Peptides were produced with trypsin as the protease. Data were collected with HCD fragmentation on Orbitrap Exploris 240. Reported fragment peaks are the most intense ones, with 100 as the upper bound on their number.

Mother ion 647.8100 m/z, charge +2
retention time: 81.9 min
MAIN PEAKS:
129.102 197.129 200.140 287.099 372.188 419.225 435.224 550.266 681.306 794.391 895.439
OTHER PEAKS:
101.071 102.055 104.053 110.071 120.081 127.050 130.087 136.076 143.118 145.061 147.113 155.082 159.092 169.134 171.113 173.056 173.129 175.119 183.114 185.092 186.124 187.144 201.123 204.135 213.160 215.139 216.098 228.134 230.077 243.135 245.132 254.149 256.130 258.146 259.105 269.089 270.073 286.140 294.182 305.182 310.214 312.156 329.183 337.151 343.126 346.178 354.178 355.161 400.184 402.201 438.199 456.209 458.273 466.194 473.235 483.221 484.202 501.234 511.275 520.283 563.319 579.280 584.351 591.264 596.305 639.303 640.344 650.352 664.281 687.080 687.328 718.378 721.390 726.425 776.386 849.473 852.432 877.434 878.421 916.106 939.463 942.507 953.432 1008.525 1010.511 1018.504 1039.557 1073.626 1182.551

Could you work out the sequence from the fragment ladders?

At charge 2+, a precursor m/z of 647.8100 gives a neutral mass of 1293.605 Da.

y ions read from the C-terminal end; the starting point is water plus a proton (19.018):
y1 147.113: +128.095 = K
y2 204.135: +57.022 = G
y3 305.182: +101.047 = T
y4 419.225: +114.043 = N
y5 550.266: +131.041 = M
y6 681.306: +131.040 = M
y7 794.391: +113.085 = L/I
y8 895.439: +101.048 = T
y9 1008.525: +113.086 = L/I
Whole peptide (MH+) minus the last y ion: 286.09 = residues not identified by this step

We read the b series from the N-terminus, starting from a proton (1.007):
b2 173.056: +172.049 = a mass that would fit D + G
b3 287.099: +114.043 = N
b4 400.184: +113.085 = L/I
b5 501.234: +101.050 = T

These singly charged ions give only part of the sequence: (172.049 Da)NLTLMMNTGK. Mass does not tell L from I, so L stands for either.

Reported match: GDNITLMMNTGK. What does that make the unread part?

The gap of 172.049 is GD, calculated 172.048.
Calculated mass 1293.606 Da; observed 1293.605 Da.

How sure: firm
Ions assigned:
y1: 147.113
y2: 204.135
y3: 305.182
y4: 419.225
y5: 550.266
y6: 681.306
y7: 794.391
y8: 895.439
y9: 1008.525
b2: 173.056
b3: 287.099
b4: 400.184
b5: 501.234
y1-H2O: 129.102
y1-NH3: 130.087
y2-H2O: 186.124
y4-NH3: 402.201
y6-NH3: 664.281
y7-H2O: 776.386
y8-H2O: 877.434
b3-H2O: 269.089
b3-NH3: 270.073
b5-H2O: 483.221
b5-NH3: 484.202
b6-H2O: 596.305
a2: 145.061
a3: 259.105
a4: 372.188
a5: 473.235
parent-NH3++: 639.303
internal IT-CO: 187.144
internal IT-H2O: 197.129
internal NI-CO: 200.140
internal IT: 215.139
internal NT: 216.098
internal NI: 228.134
internal DN: 230.077
internal LM: 245.132
internal NIT: 329.183
internal TLM: 346.178
M immonium: 104.053